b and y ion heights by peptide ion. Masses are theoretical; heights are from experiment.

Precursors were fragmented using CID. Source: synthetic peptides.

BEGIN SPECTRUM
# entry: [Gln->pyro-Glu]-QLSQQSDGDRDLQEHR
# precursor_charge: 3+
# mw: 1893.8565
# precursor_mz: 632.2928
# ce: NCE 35
n  mass  Relative %  Ion
1  225.123  3.0  b2
2  312.155  17.0  b3
3  341.685  9.0  y5^2
4  440.214  8.0  b4
5  441.220  9.0  y3
6  477.249  18.0  y7^2
7  534.763  14.0  y8^2
8  549.744  3.0  b10^2
9  563.273  46.0  y9^2
10  568.273  16.0  b5
11  569.279  18.0  y4
12  607.258  3.0  b11^2
13  620.787  60.0  y10^2
14  655.305  19.0  b6
15  664.303  83.0  y11^2
16  682.363  5.0  y5
17  728.332  100.0  y12^2
18  770.332  1.0  b7
19  792.362  12.0  y13^2
20  797.390  3.0  y6
21  827.353  3.0  b8
22  835.878  12.0  y14^2
23  860.880  5.0  b15^2
24  1213.508  5.0  b11
25  1326.592  1.0  b12
END SPECTRUM

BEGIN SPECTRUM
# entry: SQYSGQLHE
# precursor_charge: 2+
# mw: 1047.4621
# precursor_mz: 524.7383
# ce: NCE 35
n  mass  Relative %  Ion
1  216.098  43.0  b2
2  285.119  4.0  y2
3  379.161  14.0  b3
4  398.203  4.0  y3
5  417.193  3.0  y7^2
6  451.212  4.0  b8^2
7  466.193  8.0  b4
8  481.222  2.0  y8^2
9  583.283  14.0  y5
10  651.273  2.0  b6
11  670.315  38.0  y6
12  764.357  2.0  b7
13  833.379  100.0  y7
14  901.416  2.0  b8
END SPECTRUM

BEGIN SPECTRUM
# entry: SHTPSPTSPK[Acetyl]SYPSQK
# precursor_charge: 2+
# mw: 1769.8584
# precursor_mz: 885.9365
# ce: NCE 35
n  mass  Relative %  Ion
1  326.146  28.0  b3
2  362.203  2.0  y3
3  459.256  22.0  y4
4  488.759  1.0  y8^2
5  510.231  8.0  b5
6  532.275  2.0  y9^2
7  622.320  5.0  y5
8  631.325  15.0  y11^2
9  656.812  38.0  b12^2
10  674.841  2.0  y12^2
11  708.331  2.0  b7
12  709.352  5.0  y6
13  723.367  23.0  y13^2
14  773.891  69.0  y14^2
15  795.363  12.0  b8
16  812.884  5.0  b15^2
17  842.420  10.0  y15^2
18  879.457  3.0  y7
19  976.510  11.0  y8
20  1062.521  8.0  b10
21  1063.542  9.0  y9
22  1149.553  4.0  b11
23  1261.642  18.0  y11
24  1312.617  22.0  b12
25  1348.674  4.0  y12
26  1445.727  100.0  y13
27  1546.775  11.0  y14
END SPECTRUM

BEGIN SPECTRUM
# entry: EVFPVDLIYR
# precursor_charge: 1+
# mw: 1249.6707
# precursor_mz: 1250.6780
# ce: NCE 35
n  mass  Relative %  Ion
1  451.266  3.0  y3
2  564.350  100.0  y4
3  572.308  1.0  b5
4  679.377  4.0  y5
5  800.419  2.0  b7
6  875.499  8.0  y7
7  913.503  2.0  b8
8  1022.567  8.0  y8
9  1121.635  29.0  y9
END SPECTRUM

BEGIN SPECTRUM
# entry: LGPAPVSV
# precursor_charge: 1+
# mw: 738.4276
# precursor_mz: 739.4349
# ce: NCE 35
n  mass  Relative %  Ion
1  268.166  2.0  b3
2  339.203  9.0  b4
3  401.239  100.0  y4
4  436.255  5.0  b5
5  472.277  3.0  y5
6  535.324  57.0  b6
7  569.329  61.0  y6
8  622.356  28.0  b7
9  626.351  8.0  y7
END SPECTRUM

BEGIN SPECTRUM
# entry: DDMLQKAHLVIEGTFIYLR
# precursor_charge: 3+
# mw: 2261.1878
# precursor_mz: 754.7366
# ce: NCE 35
n  mass  Relative %  Ion
1  231.061  2.0  b2
2  288.203  3.0  y2
3  362.102  28.0  b3
4  451.266  18.0  y3
5  470.221  20.0  b8^2
6  475.186  17.0  b4
7  526.763  41.0  b9^2
8  556.311  3.0  y9^2
9  564.350  26.0  y4
10  576.298  31.0  b10^2
11  603.244  9.0  b5
12  605.845  2.0  y10^2
13  632.840  35.0  b11^2
14  662.387  8.0  y11^2
15  697.361  67.0  b12^2
16  711.419  37.0  y5
17  725.872  19.0  b13^2
18  731.339  11.0  b6
19  766.435  3.0  y13^2
20  776.395  8.0  b14^2
21  802.376  7.0  b7
22  812.466  26.0  y6
23  830.483  15.0  y14^2
24  849.930  15.0  b15^2
25  869.488  100.0  y7
26  894.512  15.0  y15^2
27  906.472  13.0  b16^2
28  939.435  16.0  b8
29  951.054  9.0  y16^2
30  988.003  8.0  b17^2
31  998.531  84.0  y8
32  1016.574  4.0  y17^2
33  1044.545  9.0  b18^2
34  1052.519  7.0  b9
35  1111.615  74.0  y9
36  1151.588  9.0  b10
37  1210.683  25.0  y10
38  1264.672  3.0  b11
39  1323.767  3.0  y11
END SPECTRUM

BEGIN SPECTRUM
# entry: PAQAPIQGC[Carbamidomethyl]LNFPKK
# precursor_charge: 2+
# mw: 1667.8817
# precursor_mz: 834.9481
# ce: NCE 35
n  mass  Relative %  Ion
1  297.156  16.7  b3
2  368.193  19.4  b4
3  372.261  11.1  y3
4  519.329  11.1  y4
5  578.330  5.6  b6
6  633.372  8.3  y5
7  651.355  16.7  y11^2
8  686.874  16.7  y12^2
9  706.388  16.7  b7
10  746.456  11.1  y6
11  750.903  11.1  y13^2
12  761.895  8.3  b14^2
13  763.410  5.6  b8
14  786.422  8.3  y14^2
15  906.487  8.3  y7
16  923.440  2.8  b9
17  963.508  27.8  y8
18  1036.524  2.8  b10
19  1091.567  11.1  y9
20  1150.567  5.6  b11
21  1204.651  2.8  y10
22  1297.636  13.9  b12
23  1301.703  100.0  y11
24  1372.741  22.2  y12
25  1522.783  8.3  b14
END SPECTRUM

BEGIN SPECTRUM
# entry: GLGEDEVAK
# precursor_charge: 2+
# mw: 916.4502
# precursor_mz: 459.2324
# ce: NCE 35
n  mass  Relative %  Ion
1  147.113  2.0  y1
2  171.113  20.0  b2
3  218.150  3.0  y2
4  228.134  3.0  b3
5  317.218  1.0  y3
6  357.177  4.0  b4
7  374.180  5.0  y7^2
8  430.722  3.0  y8^2
9  446.261  4.0  y4
10  472.204  2.0  b5
11  561.288  12.0  y5
12  690.330  5.0  y6
13  700.315  2.0  b7
14  747.352  100.0  y7
15  771.352  5.0  b8
END SPECTRUM

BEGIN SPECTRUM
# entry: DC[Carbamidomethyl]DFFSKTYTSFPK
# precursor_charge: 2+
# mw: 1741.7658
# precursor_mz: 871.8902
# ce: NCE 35
n  mass  Relative %  Ion
1  244.166  2.0  y2
2  276.065  2.0  b2
3  391.234  17.0  y3
4  478.266  4.0  y4
5  529.779  2.0  y9^2
6  538.160  7.0  b4
7  579.314  7.0  y5
8  582.737  1.0  b9^2
9  676.848  35.0  y11^2
10  685.229  8.0  b5
11  734.361  15.0  y12^2
12  742.377  12.0  y6
13  772.261  5.0  b6
14  798.837  1.0  b13^2
15  814.377  100.0  y13^2
16  843.425  28.0  y7
17  900.356  2.0  b7
18  971.520  13.0  y8
19  1001.403  5.0  b8
20  1058.552  37.0  y9
21  1164.467  3.0  b9
22  1205.620  24.0  y10
23  1265.514  3.0  b10
24  1352.546  10.0  b11
25  1467.715  4.0  y12
26  1499.615  15.0  b12
END SPECTRUM

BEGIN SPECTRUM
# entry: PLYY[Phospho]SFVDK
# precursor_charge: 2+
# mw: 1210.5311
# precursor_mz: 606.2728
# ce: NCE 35
n  mass  Relative %  Ion
1  211.144  11.0  b2
2  262.140  7.0  y2
3  361.208  2.0  y3
4  374.207  4.0  b3
5  501.204  4.0  y7^2
6  508.277  2.0  y4
7  557.746  10.0  y8^2
8  595.309  6.0  y5
9  617.237  5.0  b4
10  704.269  1.0  b5
11  838.338  22.0  y6
12  851.338  5.0  b6
13  950.406  10.0  b7
14  1001.402  100.0  y7
15  1065.433  12.0  b8
16  1114.486  14.0  y8
END SPECTRUM

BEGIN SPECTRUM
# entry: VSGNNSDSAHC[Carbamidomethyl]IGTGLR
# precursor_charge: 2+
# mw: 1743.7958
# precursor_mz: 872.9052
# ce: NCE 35
n  mass  Relative %  Ion
1  345.224  9.9  y3
2  358.172  1.4  b4
3  446.272  8.5  y4
4  457.237  1.4  y8^2
5  472.215  4.2  b5
6  485.205  4.2  b10^2
7  503.294  74.7  y5
8  536.272  2.8  y10^2
9  559.247  2.8  b6
10  593.785  4.2  y11^2
11  616.378  46.5  y6
12  621.762  1.4  b12^2
13  637.301  5.6  y12^2
14  674.274  11.3  b7
15  694.323  14.1  y13^2
16  700.797  1.4  b14^2
17  751.344  16.9  y14^2
18  761.306  2.8  b8
19  776.408  100.0  y7
20  779.855  74.7  y15^2
21  823.371  45.1  y16^2
22  832.343  8.5  b9
23  913.467  97.2  y8
24  969.402  45.1  b10
25  984.504  32.4  y9
26  1071.536  87.3  y10
27  1129.433  28.2  b11
28  1186.563  31.0  y11
29  1242.517  40.8  b12
30  1273.595  28.2  y12
31  1299.538  8.5  b13
32  1387.638  7.0  y13
33  1400.586  5.6  b14
34  1570.691  8.5  b16
END SPECTRUM

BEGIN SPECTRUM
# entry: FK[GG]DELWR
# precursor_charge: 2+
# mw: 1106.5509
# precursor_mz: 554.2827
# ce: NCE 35
n  mass  Relative %  Ion
1  175.119  10.0  y1
2  359.680  2.0  y5^2
3  361.198  22.0  y2
4  374.187  2.0  b5^2
5  390.214  26.0  b2
6  467.227  3.0  b6^2
7  474.282  18.0  y3
8  480.749  18.0  y6^2
9  505.241  16.0  b3
10  603.325  18.0  y4
11  634.283  7.0  b4
12  718.352  100.0  y5
13  747.367  9.0  b5
14  933.446  11.0  b6
15  960.490  9.0  y6
END SPECTRUM

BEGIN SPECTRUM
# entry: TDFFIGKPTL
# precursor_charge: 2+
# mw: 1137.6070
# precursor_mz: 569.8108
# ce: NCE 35
n  mass  Relative %  Ion
1  217.082  7.0  b2
2  233.150  3.0  y2
3  330.202  27.0  y3
4  364.150  21.0  b3
5  405.213  1.0  b7^2
6  453.740  2.0  b8^2
7  458.297  11.0  y4
8  461.773  15.0  y8^2
9  504.263  6.0  b9^2
10  511.219  31.0  b4
11  515.319  100.0  y5
12  624.303  71.0  b5
13  628.403  55.0  y6
14  681.324  10.0  b6
15  775.471  37.0  y7
16  809.419  27.0  b7
17  906.472  2.0  b8
18  922.540  23.0  y8
19  1007.520  9.0  b9
END SPECTRUM

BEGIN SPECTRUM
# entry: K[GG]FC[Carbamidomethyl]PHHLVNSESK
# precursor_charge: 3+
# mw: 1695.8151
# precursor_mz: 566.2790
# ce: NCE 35
n  mass  Relative %  Ion
1  234.145  34.0  y2
2  275.626  4.0  b3^2
3  282.635  1.0  y5^2
4  332.169  1.0  y6^2
5  363.187  2.0  y3
6  388.711  2.0  y7^2
7  390.214  17.0  b2
8  392.682  5.0  b5^2
9  450.219  2.0  y4
10  457.241  61.0  y8^2
11  461.211  23.0  b6^2
12  517.753  23.0  b7^2
13  525.770  52.0  y9^2
14  550.244  28.0  b3
15  574.296  20.0  y10^2
16  624.309  10.0  b9^2
17  647.297  1.0  b4
18  654.312  42.0  y11^2
19  663.331  33.0  y6
20  667.825  8.0  b10^2
21  727.846  29.0  y12^2
22  732.346  100.0  b11^2
23  776.415  54.0  y7
24  784.356  31.0  b5
25  913.474  15.0  y8
26  921.415  2.0  b6
27  1034.499  1.0  b7
28  1050.533  1.0  y9
29  1133.567  2.0  b8
30  1147.585  1.0  y10
END SPECTRUM